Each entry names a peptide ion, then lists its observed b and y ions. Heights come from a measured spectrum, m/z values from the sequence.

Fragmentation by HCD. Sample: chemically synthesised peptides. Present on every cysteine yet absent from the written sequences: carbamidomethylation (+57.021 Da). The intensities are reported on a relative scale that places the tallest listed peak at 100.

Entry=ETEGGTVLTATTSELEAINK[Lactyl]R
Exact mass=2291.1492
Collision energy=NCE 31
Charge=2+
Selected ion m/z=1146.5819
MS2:
• [1876.00,4] = y17
• [1818.98,4] = y16
• [1717.93,12] = y15
• [1690.80,1] = b17
• [1619.76,1] = b16
• [1618.86,68] = y14
• [1505.78,93] = y13
• [1490.72,1] = b15
• [1404.73,65] = y12
• [1377.64,15] = b14
• [1333.70,83] = y11
• [1232.65,45] = y10
• [1131.60,61] = y9
• [1082.06,2] = y20++
• [1060.52,8] = b11
• [1044.57,20] = y8
• [1031.54,1] = y19++
• [967.02,1] = y18++
• [959.47,10] = b10
• [915.53,39] = y7
• [888.43,9] = b9
• [809.94,1] = y14++
• [802.44,45] = y6
• [787.38,22] = b8
• [674.30,25] = b7
• [673.40,61] = y5
• [667.35,2] = y11++
• [602.36,37] = y4
• [575.23,31] = b6
• [489.28,100] = y3
• [474.18,10] = b5
• [375.24,19] = y2
• [360.14,4] = b3
• [231.10,8] = b2
• [175.12,49] = y1

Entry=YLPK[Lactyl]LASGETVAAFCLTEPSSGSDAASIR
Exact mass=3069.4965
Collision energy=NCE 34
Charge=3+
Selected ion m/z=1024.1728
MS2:
• [1390.68,5] = y14
• [1373.73,2] = b13
• [1302.69,1] = b12
• [1277.60,14] = y13
• [1231.66,1] = b11
• [1176.55,9] = y12
• [1132.59,4] = b10
• [1047.51,100] = y11
• [1031.54,3] = b9
• [950.45,10] = y10
• [902.50,1] = b8
• [863.42,10] = y9
• [845.48,2] = b7
• [776.39,7] = y8
• [758.44,5] = b6
• [719.37,3] = y7
• [687.41,4] = b5
• [651.85,2] = b12++
• [632.34,3] = y6
• [574.32,4] = b4
• [524.26,6] = y11++
• [517.31,22] = y5
• [446.27,3] = y4
• [375.24,6] = y3
• [374.21,1] = b3
• [288.20,5] = y2
• [277.15,4] = b2
• [175.12,12] = y1

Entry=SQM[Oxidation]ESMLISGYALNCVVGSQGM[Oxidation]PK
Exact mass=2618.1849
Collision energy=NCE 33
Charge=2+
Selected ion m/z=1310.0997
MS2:
• [1596.75,14] = y15
• [936.42,12] = b8
• [918.47,18] = y9
• [823.33,37] = b7
• [819.40,46] = y8
• [720.33,100] = y7
• [710.25,26] = b6
• [663.31,16] = y6
• [579.21,22] = b5
• [576.28,17] = y5
• [492.18,31] = b4
• [448.22,37] = y4
• [391.20,11] = y3
• [363.13,32] = b3
• [244.17,46] = y2
• [216.10,24] = b2
• [147.11,12] = y1

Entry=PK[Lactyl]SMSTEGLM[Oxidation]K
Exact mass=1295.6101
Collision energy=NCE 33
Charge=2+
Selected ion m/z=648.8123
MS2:
• [1199.56,26] = y10
• [999.45,82] = y9
• [912.42,19] = y8
• [890.39,22] = b8
• [833.37,6] = b7
• [781.38,24] = y7
• [694.34,13] = y6
• [603.28,7] = b5
• [600.29,6] = y10++
• [593.30,12] = y5
• [516.25,9] = b4
• [464.25,33] = y4
• [445.70,9] = b8++
• [407.23,9] = y3
• [385.21,45] = b3
• [298.18,100] = b2
• [294.15,47] = y2
• [147.11,59] = y1